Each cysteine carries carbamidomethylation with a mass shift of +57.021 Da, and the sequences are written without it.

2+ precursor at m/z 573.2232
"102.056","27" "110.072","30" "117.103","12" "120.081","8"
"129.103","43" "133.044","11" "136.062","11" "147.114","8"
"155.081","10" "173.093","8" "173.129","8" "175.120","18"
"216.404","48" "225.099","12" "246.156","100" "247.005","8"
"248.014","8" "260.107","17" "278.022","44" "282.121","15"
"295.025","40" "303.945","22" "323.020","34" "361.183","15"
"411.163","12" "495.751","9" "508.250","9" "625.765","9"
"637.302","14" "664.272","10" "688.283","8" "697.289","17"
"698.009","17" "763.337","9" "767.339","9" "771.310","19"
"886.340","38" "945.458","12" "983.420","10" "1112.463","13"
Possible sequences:
  VCDSCYDAR, secure
Chemical formula: C44H68N14O18S2
Calculated mass: 1144.4277 Da
Share of listed intensity explained: 28%
Neutral mass: 1144.432 Da
Ions assigned:
175.12  y1
246.16  y2
361.18  y3
771.31  y6
886.34  y7
260.11  b2
133.04  imm. C(cam)

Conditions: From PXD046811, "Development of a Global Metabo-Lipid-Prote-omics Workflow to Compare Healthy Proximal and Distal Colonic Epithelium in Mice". This one is from Mus musculus. Sample conditions: genotype: wild type; health: healthy. Digestion: trypsin. Instrument: Q Exactive HF-X, HCD.